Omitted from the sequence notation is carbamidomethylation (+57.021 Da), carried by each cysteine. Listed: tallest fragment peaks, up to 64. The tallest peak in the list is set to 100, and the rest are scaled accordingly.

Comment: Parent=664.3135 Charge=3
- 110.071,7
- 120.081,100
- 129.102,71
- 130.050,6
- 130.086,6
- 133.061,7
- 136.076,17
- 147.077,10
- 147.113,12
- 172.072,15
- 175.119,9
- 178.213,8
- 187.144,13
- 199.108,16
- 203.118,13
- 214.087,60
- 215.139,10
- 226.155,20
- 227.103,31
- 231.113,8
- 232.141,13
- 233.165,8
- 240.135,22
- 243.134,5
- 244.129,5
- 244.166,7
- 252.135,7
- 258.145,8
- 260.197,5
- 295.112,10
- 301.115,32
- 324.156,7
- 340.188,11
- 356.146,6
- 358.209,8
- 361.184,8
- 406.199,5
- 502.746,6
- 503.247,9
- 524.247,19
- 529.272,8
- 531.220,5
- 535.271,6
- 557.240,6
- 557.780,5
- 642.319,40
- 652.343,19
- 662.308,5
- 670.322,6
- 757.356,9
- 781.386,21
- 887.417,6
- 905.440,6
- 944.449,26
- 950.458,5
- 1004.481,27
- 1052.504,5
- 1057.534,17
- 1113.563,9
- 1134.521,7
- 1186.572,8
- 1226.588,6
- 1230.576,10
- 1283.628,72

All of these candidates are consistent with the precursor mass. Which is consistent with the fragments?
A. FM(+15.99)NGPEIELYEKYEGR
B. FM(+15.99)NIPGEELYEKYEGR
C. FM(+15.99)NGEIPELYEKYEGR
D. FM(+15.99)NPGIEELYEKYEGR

C fits best.

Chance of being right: 0.99
Peak assignments: y1 (175.119), y2 (232.141), y3 (361.184), y4 (524.247), y5 (652.343), y6 (781.386), y7 (944.449), y8 (1057.534), y8 2+ (529.272), y9 (1186.572), y10 (1283.628), y10 2+ (642.319), b2 (295.112), b2-CH4SO (231.113), b5-CH4SO (531.220), int. NGE (301.115), int. EIP (340.188), int. ELY (406.199), int. PELY (503.247), F immonium (120.081), Y immonium (136.076)